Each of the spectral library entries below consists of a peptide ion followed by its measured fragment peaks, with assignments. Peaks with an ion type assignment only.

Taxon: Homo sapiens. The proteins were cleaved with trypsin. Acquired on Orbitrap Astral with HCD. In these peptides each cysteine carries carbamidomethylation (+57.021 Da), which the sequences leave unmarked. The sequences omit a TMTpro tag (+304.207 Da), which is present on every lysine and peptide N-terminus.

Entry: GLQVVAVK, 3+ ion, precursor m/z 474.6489
305.213 ... 15 = whole tag, 362.238 ... 33 = b1+, 451.318 ... 100 = y1+, 550.386 ... 63 = y2+, 575.389 ... 3 = a3+, 603.377 ... 96 = b3+, 621.424 ... 62 = y3+, 702.446 ... 70 = b4+, 802.527 ... 8 = y5-NH3+, 819.560 ... 3 = y5+,
872.557 ... 8 = b6+
Match confidence: almost certain

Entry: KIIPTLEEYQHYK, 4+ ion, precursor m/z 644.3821
110.071 ... 100 = immonium H, 136.075 ... 61 = immonium Y, 305.212 ... 9 = whole tag, 376.224 ... 10 = y3++, 425.810 ... 12 = b2++, 441.234 ... 23 = PTLE internal, 451.319 ... 77 = y1+, 482.343 ... 81 = b3++, 513.274 ... 14 = y5-NH3++, 570.276 ... 16 = PTLEE internal,
572.399 ... 8 = b5-H2O++, 581.396 ... 46 = b5++, 614.383 ... 64 = y2+, 637.937 ... 24 = b6++, 639.879 ... 10 = p-H2O++++, 751.439 ... 13 = y3+, 766.977 ... 32 = b8++, 839.513 ... 12 = b9-H2O++, 1042.568 ... 14 = y5+
Match confidence: almost certain

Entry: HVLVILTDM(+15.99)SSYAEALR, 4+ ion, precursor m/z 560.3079
110.071 ... 11 = immonium H, 136.075 ... 76 = immonium Y, 175.119 ... 29 = y1+, 185.165 ... 9 = VL-CO internal, 213.160 ... 18 = VL internal, 221.639 ... 29 = b1++, 271.175 ... 53 = b2++, 305.215 ... 9 = whole tag, 327.715 ... 65 = b3++, 359.238 ... 12 = y3+,
364.117 ... 7 = TDM(+15.99) internal, 377.250 ... 100 = b4++, 433.794 ... 42 = b5++, 442.272 ... 44 = b1+, 488.279 ... 27 = y4+, 531.854 ... 25 = b7-H2O++, 541.338 ... 39 = b2+, 654.430 ... 15 = b3+, 671.889 ... 10 = b9++, 722.385 ... 66 = y6+,
753.495 ... 19 = b4+, 896.443 ... 18 = y8+
Match confidence: almost certain

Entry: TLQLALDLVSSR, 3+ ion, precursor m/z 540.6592
157.133 ... 6 = LA-CO internal, 158.093 ... 6 = y1-NH3+, 175.119 ... 14 = y1+, 185.128 ... 9 = LA internal, 201.124 ... 8 = LD-CO internal, 229.117 ... 4 = LD internal, 242.150 ... 3 = LQ internal, 262.151 ... 5 = y2+, 300.156 ... 5 = ALD internal, 305.216 ... 3 = whole tag,
332.154 ... 2 = y3-NH3+, 342.203 ... 3 = LDL internal, 349.185 ... 19 = y3+, 406.261 ... 28 = b1+, 413.240 ... 4 = LALD internal, 415.216 ... 2 = DLVS internal, 431.222 ... 3 = y4-NH3+, 448.251 ... 30 = y4+, 478.779 ... 4 = y9-NH3++, 491.354 ... 4 = a2+,
501.334 ... 5 = b2-H2O+, 519.342 ... 46 = b2+, 561.334 ... 36 = y5+, 619.409 ... 8 = a3+, 647.403 ... 100 = b3+, 658.350 ... 3 = y6-H2O+, 676.360 ... 48 = y6+, 732.495 ... 4 = a4+, 760.488 ... 15 = b4+, 789.447 ... 26 = y7+,
810.480 ... 9 = p++, 831.528 ... 14 = b5+, 860.488 ... 16 = y8+, 973.568 ... 9 = y9+, 1059.631 ... 6 = b7+
Match confidence: almost certain